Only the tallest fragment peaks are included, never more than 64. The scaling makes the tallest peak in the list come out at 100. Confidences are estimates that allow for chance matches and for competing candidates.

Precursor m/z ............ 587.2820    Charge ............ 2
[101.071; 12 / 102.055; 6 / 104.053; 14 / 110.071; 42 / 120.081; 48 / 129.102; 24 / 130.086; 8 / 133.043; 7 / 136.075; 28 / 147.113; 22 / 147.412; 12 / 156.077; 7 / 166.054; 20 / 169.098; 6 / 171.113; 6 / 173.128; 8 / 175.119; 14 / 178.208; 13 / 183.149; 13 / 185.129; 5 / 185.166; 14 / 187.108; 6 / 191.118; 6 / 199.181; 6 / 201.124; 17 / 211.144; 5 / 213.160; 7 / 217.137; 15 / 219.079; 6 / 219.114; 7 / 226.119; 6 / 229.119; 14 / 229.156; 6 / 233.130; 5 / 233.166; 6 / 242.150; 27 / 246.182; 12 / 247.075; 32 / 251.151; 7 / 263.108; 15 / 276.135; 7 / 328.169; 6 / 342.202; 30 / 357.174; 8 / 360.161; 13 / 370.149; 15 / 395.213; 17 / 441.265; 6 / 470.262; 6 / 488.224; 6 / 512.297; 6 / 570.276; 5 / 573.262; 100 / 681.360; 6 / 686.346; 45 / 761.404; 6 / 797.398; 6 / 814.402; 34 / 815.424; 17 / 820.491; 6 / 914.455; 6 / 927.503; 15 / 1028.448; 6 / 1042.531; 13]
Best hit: MDIQLDPARD
Match probability: 0.99
Mods: none | Precursor mass error: -0.1 ppm | Intensity explained: 34% | Bonds covered: 5 of 9 | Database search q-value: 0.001 | Measured neutral mass: 1172.549 Da | Cleavage: one end was not made by the enzyme | Residues whose order the peaks leave open: D6-D10
Peak assignments: 101.07 imm Q; 104.05 imm M; 219.08 a2; 247.08 b2; 357.17 internal-DIQ; 360.16 b3; 470.26 internal-DIQL; 488.22 b4; 573.26 y5; 686.35 y6; 797.40 y7-NH3; 814.40 y7; 927.50 y8; 1042.53 y9

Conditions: Experimental condition: run type: standard; material: synthetic tryptic peptide pool. Acquired on Orbitrap Fusion ETD with HCD. No biological sample was used; the peptides were synthesised.